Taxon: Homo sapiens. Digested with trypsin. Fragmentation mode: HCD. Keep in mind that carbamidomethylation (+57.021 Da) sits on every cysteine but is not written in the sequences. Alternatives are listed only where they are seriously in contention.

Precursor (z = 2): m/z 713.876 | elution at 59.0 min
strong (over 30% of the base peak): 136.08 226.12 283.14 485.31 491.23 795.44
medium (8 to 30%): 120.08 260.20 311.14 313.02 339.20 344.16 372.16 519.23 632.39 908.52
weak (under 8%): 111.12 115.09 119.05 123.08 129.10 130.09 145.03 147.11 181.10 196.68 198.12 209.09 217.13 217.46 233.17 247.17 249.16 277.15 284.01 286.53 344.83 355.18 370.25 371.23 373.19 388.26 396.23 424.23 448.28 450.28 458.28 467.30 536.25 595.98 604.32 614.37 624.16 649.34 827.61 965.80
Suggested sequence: [Gln->pyro-Glu]-QPYFIYFPQIK
Confidence: 0.99
Modifications: cyclisation to pyroglutamate on the N-terminus | Chemical formula: C74H99N13O16 | Calculated monoisotopic mass: 1425.7333 Da | Backbone bonds with an ion: 9 of 10 | Protein match: Abasic site processing protein HMCES (HMCES, Q96FZ2) | Residues: 138-148 | Protein's organism: Homo sapiens | Neutral mass: 1425.737 Da
Peak labels: 147.11 y1, 260.20 y2, 388.26 y3, 485.31 y4, 632.39 y5, 795.44 y6, 908.52 y7, 209.09 b2, 372.16 b3, 519.23 b4, 129.10 y1-H2O, 130.09 y1-NH3, 370.25 y3-H2O, 371.23 y3-NH3, 467.30 y4-H2O, 181.10 a2, 344.16 a3, 491.23 a4, 198.12 int(PQ-CO), 226.12 int(PQ), 249.16 int(IY-CO), 277.15 int(IY), 283.14 int(YF-CO), 311.14 int(YF), 339.20 int(PQI), 373.19 int(FPQ), 424.23 int(YFI), 536.25 int(YFPQ), 120.08 immonium F, 136.08 immonium Y